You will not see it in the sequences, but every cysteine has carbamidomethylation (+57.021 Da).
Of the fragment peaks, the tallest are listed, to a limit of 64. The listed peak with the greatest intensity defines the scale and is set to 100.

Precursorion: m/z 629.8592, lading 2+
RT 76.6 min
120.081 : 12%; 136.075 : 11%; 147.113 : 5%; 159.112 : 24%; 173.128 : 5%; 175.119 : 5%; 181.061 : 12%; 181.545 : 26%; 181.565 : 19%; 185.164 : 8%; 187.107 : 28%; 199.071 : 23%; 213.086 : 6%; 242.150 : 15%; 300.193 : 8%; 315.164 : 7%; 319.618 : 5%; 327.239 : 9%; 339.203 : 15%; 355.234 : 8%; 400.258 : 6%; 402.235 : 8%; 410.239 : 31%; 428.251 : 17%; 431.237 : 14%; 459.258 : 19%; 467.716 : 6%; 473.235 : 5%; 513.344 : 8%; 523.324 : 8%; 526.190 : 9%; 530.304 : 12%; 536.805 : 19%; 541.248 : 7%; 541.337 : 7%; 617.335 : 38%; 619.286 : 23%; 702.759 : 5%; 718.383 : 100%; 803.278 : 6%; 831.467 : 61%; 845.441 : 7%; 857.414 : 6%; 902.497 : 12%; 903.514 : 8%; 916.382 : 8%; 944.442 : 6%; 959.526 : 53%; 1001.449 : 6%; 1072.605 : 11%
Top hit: SVLGAITSVQQR (secure, 99%)
Calculated mass: 1257.7041 Da; Mass error: -0.2 ppm; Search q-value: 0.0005; From protein: Eukaryotic peptide chain release factor subunit 1 (Etf1, Q8BWY3); Protein positions: 70-81; Precursor neutral mass: 1257.704 Da; Residues whose order the peaks leave open: S1-V2
Peaks accounted for: 159.11: a2, 175.12: y1, 187.11: b2, 242.15: internal LGA, 300.19: b3, 315.16: internal SVQ, 339.20: b4-H2O, 355.23: internal LGAI, 400.26: a5, 410.24: b5-H2O, 428.25: b5, 431.24: y3, 523.32: b6-H2O, 530.30: y4, 536.81: y10 2+, 541.34: b6, 617.34: y5, 718.38: y6, 831.47: y7, 902.50: y8, 959.53: y9, 1072.61: y10

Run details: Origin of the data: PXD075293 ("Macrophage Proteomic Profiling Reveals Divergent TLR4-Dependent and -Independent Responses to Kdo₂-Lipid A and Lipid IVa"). Taxonomy: Mus musculus. The sample: strain: immortalized bone-marrow-derived macrophages (iBMDM); material: cells; genotype: AOAH knockout; treatment: Pam3CSK4 priming then transfected Kdo2-lipid A (double stimulation); time: 6 h priming then 24 h transfection. Protein digestion was performed with trypsin. Mass spectrometer LTQ Orbitrap Elite, fragmentation HCD.